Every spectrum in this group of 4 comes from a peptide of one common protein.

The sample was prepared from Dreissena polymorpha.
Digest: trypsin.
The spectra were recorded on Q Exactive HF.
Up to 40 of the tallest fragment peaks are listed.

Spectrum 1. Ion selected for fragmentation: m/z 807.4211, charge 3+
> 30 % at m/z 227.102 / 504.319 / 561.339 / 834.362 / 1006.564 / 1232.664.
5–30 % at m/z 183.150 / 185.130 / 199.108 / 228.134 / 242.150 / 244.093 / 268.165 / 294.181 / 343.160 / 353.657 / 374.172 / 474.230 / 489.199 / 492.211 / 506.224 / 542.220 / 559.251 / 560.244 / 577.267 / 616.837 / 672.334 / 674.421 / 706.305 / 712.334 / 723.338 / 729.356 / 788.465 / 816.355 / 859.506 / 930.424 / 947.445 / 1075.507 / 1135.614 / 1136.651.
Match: QDVYAEQLAGIPEFANLGPLFK 99%
Ions assigned: 185.130 = int(LA), 199.108 = int(PE-28), 227.102 = int(PE), 228.134 = int(NL), 242.150 = int(QL), 244.093 = b2, 268.165 = int(GIP), 294.181 = y2, 343.160 = b3, 374.172 = int(PEF), 489.199 = b4-17, 492.211 = int(YAEQ), 504.319 = y4, 506.224 = b4, 559.251 = b5-18, 561.339 = y5, 577.267 = b5, 616.837 = y11^2+, 672.334 = int(PEFANL), 674.421 = y6, 706.305 = b6, 788.465 = y7, 816.355 = b7-18, 834.362 = b7, 859.506 = y8, 930.424 = b8-17, 947.445 = b8, 1006.564 = y9, 1075.507 = b10, 1135.614 = y10, 1232.664 = y11

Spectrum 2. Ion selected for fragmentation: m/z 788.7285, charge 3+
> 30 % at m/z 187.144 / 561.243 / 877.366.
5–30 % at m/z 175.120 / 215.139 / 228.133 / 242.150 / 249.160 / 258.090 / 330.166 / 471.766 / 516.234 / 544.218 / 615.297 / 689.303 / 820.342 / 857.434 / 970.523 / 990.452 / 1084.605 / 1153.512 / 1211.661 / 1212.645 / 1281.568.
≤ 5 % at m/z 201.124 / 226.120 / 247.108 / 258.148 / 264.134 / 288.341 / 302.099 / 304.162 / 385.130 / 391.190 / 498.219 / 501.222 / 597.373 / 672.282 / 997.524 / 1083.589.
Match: TLDDAVKNIIQYLGMQPC[+57.0215]ER 99%
Ions assigned: 175.120 = y1, 187.144 = a2, 215.139 = b2, 226.120 = int(QP), 228.133 = int(NI), 242.150 = int(IQ), 258.090 = int(PC[+57.0215]), 302.099 = int(DDA), 304.162 = y2, 330.166 = b3, 498.219 = b5-18, 516.234 = b5, 544.218 = y4-17, 561.243 = y4, 615.297 = b6, 672.282 = y5-17, 689.303 = y5, 820.342 = y6, 857.434 = b8, 877.366 = y7, 970.523 = b9, 990.452 = y8, 1153.512 = y9, 1211.661 = b11, 1281.568 = y10

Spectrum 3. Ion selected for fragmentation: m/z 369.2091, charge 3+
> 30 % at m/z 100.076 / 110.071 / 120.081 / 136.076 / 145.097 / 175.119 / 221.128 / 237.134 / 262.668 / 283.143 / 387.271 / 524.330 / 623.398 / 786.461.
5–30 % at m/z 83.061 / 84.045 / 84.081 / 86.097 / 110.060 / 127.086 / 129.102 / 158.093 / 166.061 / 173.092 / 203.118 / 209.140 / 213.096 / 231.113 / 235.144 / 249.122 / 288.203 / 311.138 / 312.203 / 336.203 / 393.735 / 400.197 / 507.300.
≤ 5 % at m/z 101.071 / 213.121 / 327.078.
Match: ATFYVHVLR 99%
Ions assigned: 86.097 = immonium L/I, 110.071 = immonium H, 120.081 = immonium F, 136.076 = immonium Y, 145.097 = a2, 158.093 = y1-17, 173.092 = b2, 175.119 = y1, 209.140 = int(VH-28), 221.128 = int(TF-28), 231.113 = int(TF-18), 237.134 = int(VH), 249.122 = int(TF), 262.668 = y4^2+, 283.143 = int(FY-28), 288.203 = y2, 311.138 = int(FY), 312.203 = y5^2+, 336.203 = int(VHV), 387.271 = y3, 393.735 = y6^2+, 400.197 = int(YVH), 507.300 = y4-17, 524.330 = y4, 623.398 = y5, 786.461 = y6

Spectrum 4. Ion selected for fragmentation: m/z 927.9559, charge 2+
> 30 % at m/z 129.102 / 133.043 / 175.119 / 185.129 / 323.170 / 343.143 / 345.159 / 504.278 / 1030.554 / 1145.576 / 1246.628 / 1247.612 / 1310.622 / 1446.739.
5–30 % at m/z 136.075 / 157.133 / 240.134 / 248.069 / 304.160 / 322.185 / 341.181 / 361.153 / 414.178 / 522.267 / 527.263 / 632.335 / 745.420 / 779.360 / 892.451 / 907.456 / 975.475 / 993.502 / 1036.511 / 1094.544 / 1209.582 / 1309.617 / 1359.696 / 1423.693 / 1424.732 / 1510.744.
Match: ALC[+57.0215]SITDTTM[+15.9949]LQSIER 90%
Ions assigned: 133.043 = immonium C(cam), 157.133 = a2, 175.119 = y1, 185.129 = b2, 248.069 = int(C[+57.0215]S), 304.160 = y2, 343.143 = int(LC[+57.0215]S-18), 345.159 = b3, 361.153 = int(LC[+57.0215]S), 414.178 = b4-18, 504.278 = y4, 527.263 = b5-18, 632.335 = y5, 745.420 = y6, 892.451 = y7, 993.502 = y8, 1030.554 = y9-64, 1094.544 = y9, 1145.576 = y10-64, 1209.582 = y10, 1246.628 = y11-64, 1310.622 = y11, 1423.693 = y12, 1446.739 = y13-64, 1510.744 = y13

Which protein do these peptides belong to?
Coatomer subunit gamma (DPMN_129937, A0A9D4JYQ5).

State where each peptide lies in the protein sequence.
ALCSITDTTMLQSIER (75-90), ATFYVHVLR (476-484), QDVYAEQLAGIPEFANLGPLFK (564-585), TLDDAVKNIIQYLGMQPCER (749-768).

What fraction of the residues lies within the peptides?
8%, that is 67 of 828 residues.